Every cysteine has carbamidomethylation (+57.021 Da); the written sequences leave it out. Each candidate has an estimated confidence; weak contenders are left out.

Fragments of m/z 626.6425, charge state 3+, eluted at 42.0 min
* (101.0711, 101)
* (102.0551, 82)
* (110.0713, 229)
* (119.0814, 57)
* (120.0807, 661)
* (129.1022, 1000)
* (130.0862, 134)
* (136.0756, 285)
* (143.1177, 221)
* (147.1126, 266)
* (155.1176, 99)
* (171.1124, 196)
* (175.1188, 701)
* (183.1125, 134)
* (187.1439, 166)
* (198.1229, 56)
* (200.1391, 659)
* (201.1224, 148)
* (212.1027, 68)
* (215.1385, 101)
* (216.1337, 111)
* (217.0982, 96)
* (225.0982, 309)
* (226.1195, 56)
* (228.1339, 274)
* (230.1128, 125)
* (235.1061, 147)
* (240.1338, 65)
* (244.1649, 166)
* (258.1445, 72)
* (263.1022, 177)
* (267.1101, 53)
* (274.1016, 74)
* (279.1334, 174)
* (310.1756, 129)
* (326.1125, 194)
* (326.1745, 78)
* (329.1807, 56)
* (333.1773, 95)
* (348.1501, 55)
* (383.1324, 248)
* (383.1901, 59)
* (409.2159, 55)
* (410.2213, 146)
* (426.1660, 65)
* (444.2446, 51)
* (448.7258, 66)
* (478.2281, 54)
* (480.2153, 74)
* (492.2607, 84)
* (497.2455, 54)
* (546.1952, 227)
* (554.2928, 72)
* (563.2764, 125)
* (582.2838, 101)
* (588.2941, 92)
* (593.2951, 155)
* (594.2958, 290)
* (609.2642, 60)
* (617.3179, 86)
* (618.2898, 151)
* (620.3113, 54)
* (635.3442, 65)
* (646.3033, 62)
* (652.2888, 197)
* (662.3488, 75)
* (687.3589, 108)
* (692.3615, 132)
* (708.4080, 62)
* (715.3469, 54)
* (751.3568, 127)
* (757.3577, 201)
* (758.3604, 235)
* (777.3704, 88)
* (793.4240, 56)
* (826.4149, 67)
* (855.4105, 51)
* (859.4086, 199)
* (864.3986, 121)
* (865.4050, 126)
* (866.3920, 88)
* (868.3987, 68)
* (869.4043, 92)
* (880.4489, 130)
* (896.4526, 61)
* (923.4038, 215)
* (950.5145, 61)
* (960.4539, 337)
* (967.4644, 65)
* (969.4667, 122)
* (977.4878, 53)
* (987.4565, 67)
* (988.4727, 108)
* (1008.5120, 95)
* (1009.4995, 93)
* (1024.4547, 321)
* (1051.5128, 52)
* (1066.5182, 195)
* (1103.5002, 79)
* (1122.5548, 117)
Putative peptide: VKQDM(+15.99)PPPGGYGPIDYK
Estimated probability: 90%
Theoretical neutral mass: 1876.9029 Da; Precursor error: +1.5 ppm; Bonds covered: 8 of 16; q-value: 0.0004; From protein: NADH dehydrogenase [ubiquinone] 1 alpha subcomplex subunit 13 (NDUFA13, Q9P0J0); Residues whose order the peaks leave open: V1-M5, G9-Y11, P13-D15
Peak labels:
147.1126  y1
310.1756  y2
635.3442  y5
692.3615  y6
969.4667  y9
1066.5182  y10
582.2838  y11^2+
618.2898  b5
715.3469  b6
129.1022  y1-H2O
130.0862  y1-NH3
554.2928  b5-CH4SO
1122.5548  b11-CH4SO
101.0711  imm(Q)
136.0756  imm(Y)

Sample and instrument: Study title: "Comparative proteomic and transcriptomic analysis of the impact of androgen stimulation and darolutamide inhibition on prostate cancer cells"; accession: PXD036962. The specimen is from Homo sapiens. Androgen-sensitive VCaP prostate cancer cells were stimulated with the synthetic androgen R1881 and treated with the AR antagonist darolutamide, and profiled by label-free proteomics at two time points. The study compares protein responses with transcript responses to androgen stimulation and AR inhibition. Sample details: strain: VCaP; material: prostate cancer cell line. Peptides were generated by digestion with trypsin. Instrument used: Q Exactive Plus. Fragmentation used: HCD.